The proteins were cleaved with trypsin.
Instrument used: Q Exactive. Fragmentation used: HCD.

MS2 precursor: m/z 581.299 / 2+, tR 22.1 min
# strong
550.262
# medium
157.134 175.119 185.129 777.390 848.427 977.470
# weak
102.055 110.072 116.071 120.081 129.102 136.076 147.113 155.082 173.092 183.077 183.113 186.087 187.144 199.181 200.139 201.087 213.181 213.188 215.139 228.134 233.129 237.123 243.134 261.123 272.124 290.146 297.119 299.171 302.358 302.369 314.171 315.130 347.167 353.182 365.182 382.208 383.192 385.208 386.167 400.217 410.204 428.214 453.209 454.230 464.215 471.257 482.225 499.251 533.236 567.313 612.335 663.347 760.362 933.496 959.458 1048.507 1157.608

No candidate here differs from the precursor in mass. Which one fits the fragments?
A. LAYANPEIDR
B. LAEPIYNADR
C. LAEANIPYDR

Answer: C
Ion matches (b and y): 5 for A, 7 for B and 14 for C.

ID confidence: high
Explained peaks:
y4 550.262
b2 185.129
a2 157.134
y7 848.427
y8 977.470
y6 777.390
y1 175.119
y5 663.347
b3 314.171
y9 1048.507
int(AE) 201.087
int(EAN-H2O) 297.119
y4-NH3 533.236
int(EAN) 315.130
b5 499.251
b5-NH3 482.225
immonium Y 136.076
immonium E 102.055
int(AE-CO) 173.092
int(AEA) 272.124
y8-H2O 959.458
y3 453.209
int(AE-H2O) 183.077
int(PY-CO) 233.129
int(NI) 228.134
int(AN) 186.087
int(NI-CO) 200.139
int(ANI) 299.171
int(AEAN) 386.167
y2 290.146
b6 612.335
int(EANI) 428.214
b4 385.208
y6-NH3 760.362
a5 471.257
int(PY) 261.123